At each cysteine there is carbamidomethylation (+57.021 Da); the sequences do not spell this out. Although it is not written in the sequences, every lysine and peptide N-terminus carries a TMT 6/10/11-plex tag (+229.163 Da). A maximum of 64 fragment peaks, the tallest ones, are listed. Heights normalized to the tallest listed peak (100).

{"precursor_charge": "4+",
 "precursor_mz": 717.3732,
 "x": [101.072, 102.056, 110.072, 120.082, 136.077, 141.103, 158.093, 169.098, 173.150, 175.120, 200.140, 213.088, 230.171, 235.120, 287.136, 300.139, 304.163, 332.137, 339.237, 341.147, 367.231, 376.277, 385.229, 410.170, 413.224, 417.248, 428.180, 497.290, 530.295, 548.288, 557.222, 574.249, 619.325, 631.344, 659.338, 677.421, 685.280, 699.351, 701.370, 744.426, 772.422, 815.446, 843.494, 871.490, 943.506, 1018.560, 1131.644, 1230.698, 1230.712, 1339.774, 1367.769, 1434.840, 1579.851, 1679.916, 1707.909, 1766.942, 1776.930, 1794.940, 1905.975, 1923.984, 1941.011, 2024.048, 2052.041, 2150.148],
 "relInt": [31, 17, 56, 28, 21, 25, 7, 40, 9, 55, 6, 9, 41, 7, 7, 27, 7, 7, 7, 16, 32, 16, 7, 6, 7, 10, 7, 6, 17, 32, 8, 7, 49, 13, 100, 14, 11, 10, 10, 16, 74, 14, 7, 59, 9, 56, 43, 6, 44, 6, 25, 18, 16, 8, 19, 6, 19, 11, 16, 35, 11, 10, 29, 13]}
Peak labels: 175.120: y1 | 304.163: y2 | 417.248: y3 | 548.288: y4 | 619.325: y5 | 815.446: y7 | 943.506: y8 | 367.231: b1 | 530.295: b2 | 659.338: b3 | 772.422: b4 | 871.490: b5 | 1018.560: b6 | 1131.644: b7 | 1230.712: b8 | 1367.769: b9 | 1579.851: b11 | 1707.909: b12 | 1794.940: b13 | 1923.984: b14 | 2052.041: b15 | 158.093: y1-17 | 287.136: y2-17 | 699.351: y6-17 | 1776.930: b13-18 | 1905.975: b14-18 | 339.237: a1 | 631.344: a3 | 744.426: a4 | 843.494: a5 | 1339.774: a9 | 1679.916: a12 | 1766.942: a13 | 2024.048: a15 | 141.103: PA-28 internal | 169.098: PA internal | 213.088: PD internal | 235.120: HP internal | 300.139: PAM internal | 341.147: PDQ internal | 413.224: PAMI internal | 428.180: PDQS internal | 497.290: FIVH internal | 557.222: PDQSE internal | 685.280: PDQSEQ internal | 101.072: imm Q | 102.056: imm E | 110.072: imm H | 120.082: imm F | 136.077: imm Y | 230.171: whole tag
Shortlist:
  HYEIVFIVHPDQSEQVPAMIER (0.99)
Intensity explained: 90%
Bond coverage: 19 of 21
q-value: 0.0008
Residues whose order the peaks leave open: P10-D11, V16-P17

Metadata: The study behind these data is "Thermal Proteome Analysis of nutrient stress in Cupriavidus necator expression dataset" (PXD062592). Sample species: Cupriavidus necator H16. Experimental condition: strain: H16; material: cells. Protein cleavage by trypsin. The measurements were made on Q Exactive. Note that fragments of known charge are reported as if singly charged.